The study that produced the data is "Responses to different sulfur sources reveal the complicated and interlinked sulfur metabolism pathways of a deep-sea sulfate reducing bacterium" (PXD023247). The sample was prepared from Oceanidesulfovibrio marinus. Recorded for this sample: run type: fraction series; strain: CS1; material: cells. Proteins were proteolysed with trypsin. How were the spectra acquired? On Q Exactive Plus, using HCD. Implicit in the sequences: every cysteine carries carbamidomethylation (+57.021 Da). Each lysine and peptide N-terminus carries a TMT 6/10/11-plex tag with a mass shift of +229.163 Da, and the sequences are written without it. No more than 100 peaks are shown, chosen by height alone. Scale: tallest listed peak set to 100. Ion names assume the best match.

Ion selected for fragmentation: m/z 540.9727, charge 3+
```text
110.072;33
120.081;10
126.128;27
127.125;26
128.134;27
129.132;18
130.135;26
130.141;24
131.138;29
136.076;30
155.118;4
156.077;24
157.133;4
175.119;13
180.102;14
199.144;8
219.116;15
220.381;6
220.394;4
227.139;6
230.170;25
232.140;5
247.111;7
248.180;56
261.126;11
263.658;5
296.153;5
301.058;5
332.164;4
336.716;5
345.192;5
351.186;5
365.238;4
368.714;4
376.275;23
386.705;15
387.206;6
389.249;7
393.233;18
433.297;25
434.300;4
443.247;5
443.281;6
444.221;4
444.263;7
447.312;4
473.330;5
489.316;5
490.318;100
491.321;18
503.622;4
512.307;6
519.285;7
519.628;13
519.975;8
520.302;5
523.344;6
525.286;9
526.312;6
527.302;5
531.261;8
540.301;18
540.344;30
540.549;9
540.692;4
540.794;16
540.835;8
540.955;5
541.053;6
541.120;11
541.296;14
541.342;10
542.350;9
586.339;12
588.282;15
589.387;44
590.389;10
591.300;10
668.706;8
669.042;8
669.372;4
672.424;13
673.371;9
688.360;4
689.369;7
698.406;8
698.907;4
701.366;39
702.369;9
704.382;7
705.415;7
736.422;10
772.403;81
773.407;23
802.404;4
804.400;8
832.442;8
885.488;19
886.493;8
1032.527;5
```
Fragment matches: 126.128 -> reporter ion, 127.125 -> reporter ion, 128.134 -> reporter ion, 129.132 -> reporter ion, 130.135 -> reporter ion, 130.141 -> reporter ion, 131.138 -> reporter ion, 230.170 -> tag ion, 332.164 -> internal AIM(ox), 336.716 -> y5-64^2, 368.714 -> y5^2, 376.275 -> y1, 433.297 -> y2, 434.300 -> y2 isotope, 490.318 -> y3, 491.321 -> y3 isotope, 531.261 -> b3, 588.282 -> b4, 589.387 -> y4, 590.389 -> y4 isotope, 672.424 -> y5-64, 673.371 -> a5, 701.366 -> b5, 702.369 -> b5 isotope, 736.422 -> y5, 772.403 -> b6, 773.407 -> b6 isotope, 885.488 -> b7, 886.493 -> b7 isotope, 1032.527 -> b8
Shortlist:
* EGDGIAIM(ox)VGGK [high, 99%]
Mods: oxidation on M8 | Elemental formula: C64[13C]8H123N15[15N]2O22S | Calculated monoisotopic mass: 1619.8958 Da | Explained intensity: 51% | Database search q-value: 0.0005 | Observed mass: 1619.896 Da | Order not shown by the fragments: E1-D3